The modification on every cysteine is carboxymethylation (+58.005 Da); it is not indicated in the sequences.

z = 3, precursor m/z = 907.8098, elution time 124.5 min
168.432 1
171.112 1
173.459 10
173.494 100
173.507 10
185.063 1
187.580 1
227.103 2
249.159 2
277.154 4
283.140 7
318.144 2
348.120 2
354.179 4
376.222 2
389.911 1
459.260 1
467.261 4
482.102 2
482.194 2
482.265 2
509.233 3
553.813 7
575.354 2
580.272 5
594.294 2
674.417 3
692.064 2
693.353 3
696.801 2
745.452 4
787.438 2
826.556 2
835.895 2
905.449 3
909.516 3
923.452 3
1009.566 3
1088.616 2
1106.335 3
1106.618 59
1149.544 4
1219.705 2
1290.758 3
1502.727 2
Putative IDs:
1. YLVW[Dioxidation]ESLPEPGQAIPTYAVTSVLR, 90%
Precursor error: +0.5 ppm
Matched intensity: 45%
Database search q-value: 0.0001
Residues whose order the peaks leave open: Y1-L2, E5-L7, P8-E9, P10-Q12, T16-Y17, T20-R24
Peak labels: a2 at 249.159 | b2 at 277.154 | internal PGQ at 283.140 | internal PGQA at 354.179 | b3 at 376.222 | internal PGQAI at 467.261 | internal PEPGQ at 509.233 | y10 2+ at 553.813 | y5 at 575.354 | internal PEPGQA at 580.272 | b4 at 594.294 | y6 at 674.417 | y7 at 745.452 | b7-H2O at 905.449 | b7 at 923.452 | y9 at 1009.566 | y10-H2O at 1088.616 | y10 at 1106.618 | b9 at 1149.544 | y11 at 1219.705 | y12 at 1290.758 | b13 at 1502.727

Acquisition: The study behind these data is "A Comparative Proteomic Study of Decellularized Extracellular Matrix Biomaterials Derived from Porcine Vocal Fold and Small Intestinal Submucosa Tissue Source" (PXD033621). Sample: Sus scrofa. Recorded for this sample: material: small intestinal submucosa; treatment: decellularized (commercial). Digested with trypsin. Instrument for these spectra: Orbitrap Fusion.